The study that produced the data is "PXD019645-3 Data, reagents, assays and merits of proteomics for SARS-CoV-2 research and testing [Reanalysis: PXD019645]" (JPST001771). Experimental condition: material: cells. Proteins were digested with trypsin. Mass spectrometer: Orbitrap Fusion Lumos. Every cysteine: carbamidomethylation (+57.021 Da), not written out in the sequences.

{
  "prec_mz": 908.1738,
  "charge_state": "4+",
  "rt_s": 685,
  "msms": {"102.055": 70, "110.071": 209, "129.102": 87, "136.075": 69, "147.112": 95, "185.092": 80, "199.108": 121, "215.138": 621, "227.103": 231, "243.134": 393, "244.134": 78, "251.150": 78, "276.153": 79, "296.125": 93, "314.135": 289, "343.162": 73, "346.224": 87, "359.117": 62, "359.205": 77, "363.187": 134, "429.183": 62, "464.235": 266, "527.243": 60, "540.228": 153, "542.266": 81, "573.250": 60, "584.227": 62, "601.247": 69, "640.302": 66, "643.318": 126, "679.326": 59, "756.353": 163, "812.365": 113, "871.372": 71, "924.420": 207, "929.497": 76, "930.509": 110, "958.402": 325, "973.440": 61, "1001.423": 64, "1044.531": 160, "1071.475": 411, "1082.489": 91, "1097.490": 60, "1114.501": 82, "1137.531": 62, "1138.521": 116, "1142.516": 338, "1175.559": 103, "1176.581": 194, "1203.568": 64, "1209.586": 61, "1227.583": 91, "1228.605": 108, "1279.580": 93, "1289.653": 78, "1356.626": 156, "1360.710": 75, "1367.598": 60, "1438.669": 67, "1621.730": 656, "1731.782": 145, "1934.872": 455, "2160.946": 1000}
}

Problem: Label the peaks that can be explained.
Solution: Imm-E at 102.055 | Imm-H at 110.071 | y1-H2O at 129.102 | Imm-Y at 136.075 | y1 at 147.112 | internal-SP at 185.092 | internal-PE-CO at 199.108 | a2 at 215.138 | internal-PE at 227.103 | b2 at 243.134 | internal-HL at 251.150 | y2 at 276.153 | internal-PES-H2O at 296.125 | internal-PES at 314.135 | internal-DNL at 343.162 | internal-EDN at 359.117 | y3 at 363.187 | y4 at 464.235 | y9-H2O^2 at 527.243 | internal-PESPE at 540.228 | a5 at 573.250 | b5-NH3 at 584.227 | b5 at 601.247 | y11^2 at 640.302 | y6 at 756.353 | y7 at 871.372 | y17^2 at 924.420 | y8 at 958.402 | y9 at 1071.475 | y21^2 at 1137.531 | y10 at 1142.516 | y11 at 1279.580 | b11 at 1356.626 | y15 at 1621.730 | y18 at 1934.872 | y20 at 2160.946

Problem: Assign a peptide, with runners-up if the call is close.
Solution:
* IEEDNLTYQHLLPESPEPSASHALSDYETSEK - 99%

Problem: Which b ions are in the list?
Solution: b2, b5 and b11.

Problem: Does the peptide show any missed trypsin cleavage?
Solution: Missed cleavages: none.

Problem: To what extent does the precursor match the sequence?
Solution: That is an error of -0.9 ppm, since the calculated m/z is 908.1746.

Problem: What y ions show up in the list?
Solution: y1, y2, y3, y4, y6, y7, y8, y9, y10, y11, y15, y17, y18, y20 and y21.